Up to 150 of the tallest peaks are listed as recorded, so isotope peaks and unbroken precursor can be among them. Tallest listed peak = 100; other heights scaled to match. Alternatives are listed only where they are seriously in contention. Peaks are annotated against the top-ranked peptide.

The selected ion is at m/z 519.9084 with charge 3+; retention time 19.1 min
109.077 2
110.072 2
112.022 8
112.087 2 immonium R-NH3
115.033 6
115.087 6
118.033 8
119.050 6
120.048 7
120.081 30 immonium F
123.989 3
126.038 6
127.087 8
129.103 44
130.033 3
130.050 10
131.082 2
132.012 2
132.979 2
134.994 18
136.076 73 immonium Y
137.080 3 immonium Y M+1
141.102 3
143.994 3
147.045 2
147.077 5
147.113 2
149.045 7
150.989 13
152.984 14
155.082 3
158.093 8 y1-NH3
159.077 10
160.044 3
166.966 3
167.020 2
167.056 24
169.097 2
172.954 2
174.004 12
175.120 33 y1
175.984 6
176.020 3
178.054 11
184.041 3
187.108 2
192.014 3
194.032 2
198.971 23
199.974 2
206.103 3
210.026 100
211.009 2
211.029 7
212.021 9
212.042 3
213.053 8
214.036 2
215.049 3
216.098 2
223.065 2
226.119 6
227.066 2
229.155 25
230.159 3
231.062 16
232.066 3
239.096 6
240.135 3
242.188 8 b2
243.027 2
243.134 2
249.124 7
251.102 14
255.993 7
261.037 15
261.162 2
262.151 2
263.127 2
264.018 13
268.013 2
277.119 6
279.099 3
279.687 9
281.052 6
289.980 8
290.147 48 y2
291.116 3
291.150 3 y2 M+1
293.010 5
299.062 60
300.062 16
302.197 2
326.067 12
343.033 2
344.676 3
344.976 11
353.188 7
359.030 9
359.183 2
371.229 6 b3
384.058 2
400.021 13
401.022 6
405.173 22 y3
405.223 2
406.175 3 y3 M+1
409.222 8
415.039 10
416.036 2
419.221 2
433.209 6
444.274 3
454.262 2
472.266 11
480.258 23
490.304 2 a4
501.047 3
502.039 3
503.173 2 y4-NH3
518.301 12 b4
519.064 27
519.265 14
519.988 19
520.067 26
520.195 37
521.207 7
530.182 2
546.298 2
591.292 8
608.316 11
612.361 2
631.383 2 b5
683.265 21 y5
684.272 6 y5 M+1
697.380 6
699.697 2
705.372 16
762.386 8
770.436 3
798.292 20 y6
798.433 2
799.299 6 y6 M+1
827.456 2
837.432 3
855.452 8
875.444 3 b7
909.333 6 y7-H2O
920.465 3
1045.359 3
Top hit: LKEFLEDYDDDR (confidence 99%)
Mass error: +2.5 ppm
Species: Homo sapiens
Precursor neutral mass: 1556.703 Da
Order taken from the database: L1-K2, Y8-D9

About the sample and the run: The sample derives from Homo sapiens. The sample: strain: HEK293; material: immunoprecipitated Myc-VASP gel band; genotype: overexpression of Myc-tagged human VASP; treatment: MG-132; dose: 10 µM; time: 1 h; extract: Myc immunoprecipitation. Enzyme: trypsin. Mass spectrometer Q Exactive HF, fragmentation HCD.